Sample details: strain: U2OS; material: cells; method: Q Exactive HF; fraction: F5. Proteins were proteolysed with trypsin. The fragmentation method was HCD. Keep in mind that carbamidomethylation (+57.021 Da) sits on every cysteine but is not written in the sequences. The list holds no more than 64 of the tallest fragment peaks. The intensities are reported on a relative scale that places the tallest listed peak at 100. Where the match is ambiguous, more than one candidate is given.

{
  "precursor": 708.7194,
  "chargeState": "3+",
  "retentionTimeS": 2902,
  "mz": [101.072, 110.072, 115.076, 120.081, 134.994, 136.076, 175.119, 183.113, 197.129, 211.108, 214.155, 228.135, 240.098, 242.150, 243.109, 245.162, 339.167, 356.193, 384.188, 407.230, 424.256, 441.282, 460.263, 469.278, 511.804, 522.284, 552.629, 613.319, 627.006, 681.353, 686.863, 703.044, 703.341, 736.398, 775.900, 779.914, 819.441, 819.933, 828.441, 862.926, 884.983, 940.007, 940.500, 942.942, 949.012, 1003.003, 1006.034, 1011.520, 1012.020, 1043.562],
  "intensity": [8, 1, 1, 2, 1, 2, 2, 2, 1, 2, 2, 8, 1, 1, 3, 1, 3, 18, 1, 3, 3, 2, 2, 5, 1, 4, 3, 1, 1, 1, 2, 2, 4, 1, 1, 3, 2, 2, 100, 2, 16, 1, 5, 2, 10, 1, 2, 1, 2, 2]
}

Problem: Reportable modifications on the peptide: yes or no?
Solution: None to report.

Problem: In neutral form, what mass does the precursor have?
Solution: 2123.136 Da, the result of (m/z minus 1.00728) times 3.

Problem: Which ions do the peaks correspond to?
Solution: y1 (175.119), y3 (460.263), y9 (1043.562), y9^2 (522.284), y12^2 (686.863), y13^2 (736.398), y14^2 (779.914), y15^2 (828.441), y16^2 (884.983), y17^2 (949.012), y18^2 (1006.034), b2 (228.135), b3 (356.193), b4 (469.278), y15-H2O^2 (819.441), y15-NH3^2 (819.933), y17-H2O^2 (940.007), y17-NH3^2 (940.500), b2-NH3 (211.108), b3-NH3 (339.167), a4 (441.282), precursor-NH3^3 (703.044), internal QL-CO (214.155), internal QL (242.150), internal NQ (243.109), internal PSVTLD (613.319), immonium Q (101.072)

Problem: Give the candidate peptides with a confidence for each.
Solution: LNQLPSVTLDAVLQGDRER
Match confidence: very high